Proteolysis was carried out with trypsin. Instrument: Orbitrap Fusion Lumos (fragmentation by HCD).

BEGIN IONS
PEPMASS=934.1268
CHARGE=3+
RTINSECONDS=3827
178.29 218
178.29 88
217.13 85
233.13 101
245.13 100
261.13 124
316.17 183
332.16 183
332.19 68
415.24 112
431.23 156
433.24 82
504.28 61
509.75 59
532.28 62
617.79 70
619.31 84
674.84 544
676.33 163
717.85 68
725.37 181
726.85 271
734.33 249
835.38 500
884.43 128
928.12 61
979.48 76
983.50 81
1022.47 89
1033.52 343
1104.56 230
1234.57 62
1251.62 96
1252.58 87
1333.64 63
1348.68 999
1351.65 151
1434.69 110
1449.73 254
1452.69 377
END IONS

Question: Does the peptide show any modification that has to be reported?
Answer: Yes, as follows: oxidation on M1.

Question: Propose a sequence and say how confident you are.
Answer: M(+15.99)IAVTTTSGTGSEVTPFAVVTDDATGQK (prob. 99%)

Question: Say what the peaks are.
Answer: 332.19 (y3), 433.24 (y4), 504.28 (y5), 619.31 (y6), 734.33 (y7), 835.38 (y8), 1033.52 (y10), 1104.56 (y11), 1251.62 (y12), 1348.68 (y13), 674.84 (y13++), 1449.73 (y14), 725.37 (y14++), 261.13 (b2), 332.16 (b3), 431.23 (b4), 532.28 (b5), 979.48 (b10), 1252.58 (b13), 1351.65 (b14), 1452.69 (b15), 415.24 (y4-H2O), 1234.57 (b13-H2O), 1333.64 (b14-H2O), 1434.69 (b15-H2O), 233.13 (a2), 928.12 (p-H2O+++), 217.13 (int PF-CO), 245.13 (int PF), 316.17 (int PFA)

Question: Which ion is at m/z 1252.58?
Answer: m/z 1252.58 is b13: the first 13 residues (MIAVTTTSGTGSE), charge 1+.